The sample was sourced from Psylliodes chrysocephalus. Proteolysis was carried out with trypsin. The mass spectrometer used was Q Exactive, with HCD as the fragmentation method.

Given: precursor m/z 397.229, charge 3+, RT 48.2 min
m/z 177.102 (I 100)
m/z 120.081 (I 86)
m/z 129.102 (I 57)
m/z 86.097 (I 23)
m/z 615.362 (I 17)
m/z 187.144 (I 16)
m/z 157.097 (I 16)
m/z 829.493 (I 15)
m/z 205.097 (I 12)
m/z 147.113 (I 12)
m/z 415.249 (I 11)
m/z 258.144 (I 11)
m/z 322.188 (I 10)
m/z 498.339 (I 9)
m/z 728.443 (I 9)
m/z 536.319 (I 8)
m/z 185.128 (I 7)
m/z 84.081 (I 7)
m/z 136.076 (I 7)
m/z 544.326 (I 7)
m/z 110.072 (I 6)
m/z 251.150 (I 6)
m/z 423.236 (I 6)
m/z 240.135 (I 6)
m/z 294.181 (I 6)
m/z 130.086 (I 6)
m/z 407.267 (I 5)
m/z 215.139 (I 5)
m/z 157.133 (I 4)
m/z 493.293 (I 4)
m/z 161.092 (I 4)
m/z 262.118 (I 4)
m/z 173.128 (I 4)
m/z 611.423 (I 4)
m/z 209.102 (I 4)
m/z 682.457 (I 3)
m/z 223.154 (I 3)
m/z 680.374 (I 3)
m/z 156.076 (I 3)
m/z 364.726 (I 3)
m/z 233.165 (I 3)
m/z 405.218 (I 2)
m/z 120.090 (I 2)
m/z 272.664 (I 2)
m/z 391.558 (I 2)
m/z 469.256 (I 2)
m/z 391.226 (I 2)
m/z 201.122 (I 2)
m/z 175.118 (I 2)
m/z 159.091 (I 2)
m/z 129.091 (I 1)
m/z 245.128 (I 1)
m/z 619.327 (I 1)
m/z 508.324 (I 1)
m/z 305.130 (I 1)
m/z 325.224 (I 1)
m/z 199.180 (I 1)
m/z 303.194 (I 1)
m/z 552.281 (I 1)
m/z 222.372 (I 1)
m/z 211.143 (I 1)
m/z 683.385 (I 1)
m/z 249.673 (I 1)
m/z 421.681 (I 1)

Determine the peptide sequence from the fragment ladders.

The precursor has m/z 397.229 and charge 3+, which gives a neutral mass of 1188.665 Da.

y series, read from the C-terminus, starting from water plus a proton (19.018):
y1 147.113: +128.095 = K
y2 294.181: +147.068 = F
y3 407.267: +113.086 = L/I
y4 544.326: +137.059 = H
y5 615.362: +71.036 = A
y6 728.443: +113.081 = L/I
y7 829.493: +101.050 = T
The last y ion falls 360.18 short of MH+, which corresponds to a gap, not read here

b ladder, starting at 1.007 for a proton, read from the N-terminus:
b2 205.097: +204.090 = possibly F + G (order not shown)
b3 262.118: +57.021 = G

Across the two ladders, b 262.118 to the complement of y 829.493: 99.07 = V

Putting the steps together: [gap 204.090]GVTLAHLFK. This is not a full sequence. L is written for L/I.

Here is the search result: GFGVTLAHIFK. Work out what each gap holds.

204.090 Da is GF, whose residues add up to 204.090.
Total: 1188.666 Da calculated, 1188.665 Da from the precursor.

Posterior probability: 99%
Peaks accounted for:
84.081 → imm K-NH3
86.097 → imm L/I
110.072 → imm H
120.081 → imm F
129.102 → y1-H2O
130.086 → y1-NH3
147.113 → y1
157.097 → GV internal
157.133 → LA-CO internal
173.128 → VT-CO internal
177.102 → a2
185.128 → LA internal
187.144 → TL-CO internal
201.122 → VT internal
205.097 → b2
209.102 → AH internal
215.139 → TL internal
223.154 → HI-CO internal
240.135 → GVT-H2O internal
251.150 → HI internal
258.144 → GVT internal
262.118 → b3
272.664 → y4++
294.181 → y2
322.188 → LAH internal
364.726 → y6++
391.226 → precursor-H2O+++
391.558 → precursor-NH3+++
407.267 → y3
415.249 → y7++
423.236 → TLAH internal
469.256 → AHIF internal
493.293 → y9++
544.326 → y4
615.362 → y5
728.443 → y6
829.493 → y7